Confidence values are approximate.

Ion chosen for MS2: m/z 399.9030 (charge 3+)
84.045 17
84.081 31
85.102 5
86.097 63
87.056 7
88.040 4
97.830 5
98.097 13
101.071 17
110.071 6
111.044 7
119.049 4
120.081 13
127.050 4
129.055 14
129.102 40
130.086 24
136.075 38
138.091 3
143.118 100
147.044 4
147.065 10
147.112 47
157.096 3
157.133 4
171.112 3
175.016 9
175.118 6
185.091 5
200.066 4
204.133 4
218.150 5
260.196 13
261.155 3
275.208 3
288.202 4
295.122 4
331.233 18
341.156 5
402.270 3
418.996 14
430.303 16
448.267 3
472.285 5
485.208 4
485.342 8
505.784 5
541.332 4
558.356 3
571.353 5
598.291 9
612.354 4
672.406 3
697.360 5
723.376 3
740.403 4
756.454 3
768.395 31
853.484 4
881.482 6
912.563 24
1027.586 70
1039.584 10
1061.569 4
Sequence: [+57.0215]-LDRPTQVAIK [30%] / [+57.0215]-LDRPTQVALK [30%] / LD[+57.0215]RPTQVAIK [30%] / other [10%]
Precursor neutral mass: 1196.687 Da
Marked peaks (top candidate):
* 143.12 = a1
* 1027.59 = y9
* 86.10 = immonium L/I
* 147.11 = y1
* 129.10 = y1-H2O
* 768.40 = b6
* 84.08 = immonium K-NH3
* 912.56 = y8
* 130.09 = y1-NH3
* 331.23 = y3
* 84.05 = immonium Q-NH3
* 101.07 = immonium Q
* 430.30 = y4
* 260.20 = y2
* 505.78 = y9-NH3++
* 740.40 = a6
* 541.33 = y5-NH3
* 88.04 = immonium D
* 171.11 = b1
* 558.36 = y5
* 756.45 = y7
* 448.27 = y8-NH3++

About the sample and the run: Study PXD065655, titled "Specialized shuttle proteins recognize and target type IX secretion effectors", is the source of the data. Species sampled: Flavobacterium johnsoniae. Conditions of this sample: strain: CJ1827 (streptomycin-resistant derivative of ATCC 17061); material: cell lysate; medium: Casitone Yeast Extract (CYE); extract: anti-GFP co-immunoprecipitation after DSSO cross-linking. The digestion used trypsin. Source instrument: Q Exactive Plus. These are deconvoluted peaks, so an ion of higher charge, the precursor included, can appear at its 1+ m/z.